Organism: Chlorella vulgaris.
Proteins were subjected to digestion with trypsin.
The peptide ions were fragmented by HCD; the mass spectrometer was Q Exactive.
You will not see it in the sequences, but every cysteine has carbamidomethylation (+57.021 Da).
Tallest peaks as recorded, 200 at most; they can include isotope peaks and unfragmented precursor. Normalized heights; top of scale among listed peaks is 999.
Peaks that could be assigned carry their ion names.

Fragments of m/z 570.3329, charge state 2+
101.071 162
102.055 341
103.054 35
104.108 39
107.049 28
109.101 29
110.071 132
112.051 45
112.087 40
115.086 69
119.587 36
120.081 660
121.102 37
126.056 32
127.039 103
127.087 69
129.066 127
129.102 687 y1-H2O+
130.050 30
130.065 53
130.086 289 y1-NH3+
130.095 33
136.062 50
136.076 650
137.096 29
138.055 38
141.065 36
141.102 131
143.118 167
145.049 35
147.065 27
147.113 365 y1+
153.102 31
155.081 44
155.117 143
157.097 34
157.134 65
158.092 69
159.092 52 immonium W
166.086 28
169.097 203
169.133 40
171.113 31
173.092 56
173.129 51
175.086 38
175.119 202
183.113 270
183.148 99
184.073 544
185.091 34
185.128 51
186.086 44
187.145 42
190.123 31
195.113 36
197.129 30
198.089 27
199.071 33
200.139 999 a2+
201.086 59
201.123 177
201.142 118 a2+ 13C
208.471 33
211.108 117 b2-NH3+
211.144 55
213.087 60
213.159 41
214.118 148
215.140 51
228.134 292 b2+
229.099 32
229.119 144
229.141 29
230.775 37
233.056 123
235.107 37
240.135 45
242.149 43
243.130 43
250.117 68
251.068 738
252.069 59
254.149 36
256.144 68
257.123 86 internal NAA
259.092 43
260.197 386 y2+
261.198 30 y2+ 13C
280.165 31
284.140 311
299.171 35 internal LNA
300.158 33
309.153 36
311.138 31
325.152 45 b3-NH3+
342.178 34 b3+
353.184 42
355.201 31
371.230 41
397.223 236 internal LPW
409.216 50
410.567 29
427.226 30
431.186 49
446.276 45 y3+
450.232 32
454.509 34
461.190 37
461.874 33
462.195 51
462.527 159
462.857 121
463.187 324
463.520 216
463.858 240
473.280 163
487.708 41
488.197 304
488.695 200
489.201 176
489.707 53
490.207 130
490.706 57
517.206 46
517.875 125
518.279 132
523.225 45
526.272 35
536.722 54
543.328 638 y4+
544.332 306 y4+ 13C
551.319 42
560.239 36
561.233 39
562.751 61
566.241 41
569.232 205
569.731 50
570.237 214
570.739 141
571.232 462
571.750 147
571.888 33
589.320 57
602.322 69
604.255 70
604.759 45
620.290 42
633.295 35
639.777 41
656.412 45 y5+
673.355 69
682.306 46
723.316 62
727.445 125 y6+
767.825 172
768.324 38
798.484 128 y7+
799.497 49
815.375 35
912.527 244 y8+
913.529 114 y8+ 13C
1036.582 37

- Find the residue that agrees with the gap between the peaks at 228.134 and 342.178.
  The separation is 114.044, consistent with asparagine (N) at residue mass 114.043.

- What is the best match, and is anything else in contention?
  NLNAALPWLK
How sure: 99%
Alternatives: none found